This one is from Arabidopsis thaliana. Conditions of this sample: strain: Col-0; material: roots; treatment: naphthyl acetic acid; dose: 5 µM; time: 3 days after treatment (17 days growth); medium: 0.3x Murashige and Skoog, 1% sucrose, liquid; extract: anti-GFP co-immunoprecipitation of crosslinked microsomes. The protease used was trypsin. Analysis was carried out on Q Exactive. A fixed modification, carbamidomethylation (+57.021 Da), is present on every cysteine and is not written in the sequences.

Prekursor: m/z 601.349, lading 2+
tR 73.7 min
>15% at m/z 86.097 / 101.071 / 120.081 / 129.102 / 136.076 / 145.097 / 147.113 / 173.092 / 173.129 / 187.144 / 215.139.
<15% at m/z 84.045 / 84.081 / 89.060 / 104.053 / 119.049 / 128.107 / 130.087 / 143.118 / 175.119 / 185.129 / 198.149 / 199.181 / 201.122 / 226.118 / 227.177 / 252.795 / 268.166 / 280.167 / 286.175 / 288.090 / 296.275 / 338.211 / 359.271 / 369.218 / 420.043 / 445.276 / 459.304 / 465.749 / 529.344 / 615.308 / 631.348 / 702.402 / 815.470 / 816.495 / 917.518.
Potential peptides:
1) TALTLAWNALK | confident, 99%
PTMs: none; Chemical formula: C56H92N14O15; Calculated mass: 1200.6867 Da; Share of listed intensity explained: 60%; Cleavages seen: 7 of 10; Species: Arabidopsis thaliana; Observed mass: 1200.683 Da; Order not shown by the fragments: T1-A2, N8-L10
Peak identities: 86.097 is imm. L/I; 187.144 is int(LT-28); 173.092 is b(2); 145.097 is a(2); 129.102 is y(1)-18; 147.113 is y(1); 215.139 is int(LT); 84.081 is imm. K-17; 130.087 is y(1)-17; 815.470 is y(7); 702.402 is y(6); 631.348 is y(5); 268.166 is b(3)-18; 286.175 is b(3); 185.129 is int(AL); 369.218 is b(4)-18; 445.276 is y(4)